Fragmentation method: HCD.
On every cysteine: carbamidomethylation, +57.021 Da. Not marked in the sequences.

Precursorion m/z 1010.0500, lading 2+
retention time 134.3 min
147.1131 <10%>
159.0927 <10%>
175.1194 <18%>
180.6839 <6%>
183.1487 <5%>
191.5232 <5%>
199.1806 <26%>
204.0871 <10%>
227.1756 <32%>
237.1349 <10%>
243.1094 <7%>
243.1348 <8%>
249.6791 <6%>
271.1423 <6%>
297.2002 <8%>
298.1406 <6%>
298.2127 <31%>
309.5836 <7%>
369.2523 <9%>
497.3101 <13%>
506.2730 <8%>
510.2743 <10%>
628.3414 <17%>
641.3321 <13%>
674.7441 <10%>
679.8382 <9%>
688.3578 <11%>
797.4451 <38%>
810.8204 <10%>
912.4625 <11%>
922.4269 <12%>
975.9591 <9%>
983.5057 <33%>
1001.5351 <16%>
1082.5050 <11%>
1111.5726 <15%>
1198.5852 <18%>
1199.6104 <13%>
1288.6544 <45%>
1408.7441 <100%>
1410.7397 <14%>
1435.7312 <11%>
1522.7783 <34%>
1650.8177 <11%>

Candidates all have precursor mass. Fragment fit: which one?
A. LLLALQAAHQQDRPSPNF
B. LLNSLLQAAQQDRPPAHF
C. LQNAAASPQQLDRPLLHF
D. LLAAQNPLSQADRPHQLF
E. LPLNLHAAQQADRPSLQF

D, which is LLAAQNPLSQADRPHQLF.

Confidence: 0.99
Labelled peaks:
a(2) 199.1806
b(2) 227.1756
internal QN 243.1094
internal AAQ 271.1423
b(3) 298.2127
b(4) 369.2523
b(5) 497.3101
y(5) 641.3321
y(6) 797.4451
y(7) 912.4625
y(8) 983.5057
parent-NH3^2 1001.5351
y(9) 1111.5726
y(10) 1198.5852
y(12) 1408.7441
y(13) 1522.7783
y(14) 1650.8177